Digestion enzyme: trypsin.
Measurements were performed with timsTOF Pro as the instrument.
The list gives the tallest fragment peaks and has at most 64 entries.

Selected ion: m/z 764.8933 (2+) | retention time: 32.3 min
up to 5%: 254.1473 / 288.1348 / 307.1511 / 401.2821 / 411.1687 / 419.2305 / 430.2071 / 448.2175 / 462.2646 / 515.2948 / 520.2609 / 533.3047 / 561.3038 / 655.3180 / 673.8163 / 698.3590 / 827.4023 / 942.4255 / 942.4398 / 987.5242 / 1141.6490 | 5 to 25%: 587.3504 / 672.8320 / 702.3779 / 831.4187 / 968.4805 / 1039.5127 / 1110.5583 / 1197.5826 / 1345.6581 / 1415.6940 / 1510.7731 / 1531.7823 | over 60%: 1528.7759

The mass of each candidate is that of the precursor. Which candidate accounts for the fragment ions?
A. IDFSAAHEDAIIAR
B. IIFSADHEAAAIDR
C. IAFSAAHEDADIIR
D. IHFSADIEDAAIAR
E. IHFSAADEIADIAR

C, i.e. IAFSAAHEDADIIR. Matching the b and y ions to the spectrum gives 1 for A, 1 for B, 16 for C, 1 for D and 1 for E.

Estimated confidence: firm, 99%
Peak labels:
ion	m/z
y3+	401.2821
b4+	419.2305
y9++	520.2609
a6+	533.3047
b6+	561.3038
y5+	587.3504
y12++	672.8320
b7+	698.3590
y6+	702.3779
b8+	827.4023
y7+	831.4187
b9+	942.4255
y8+	968.4805
y9+	1039.5127
y10+	1110.5583
y11+	1197.5826
y13+	1415.6940
precursor+	1528.7759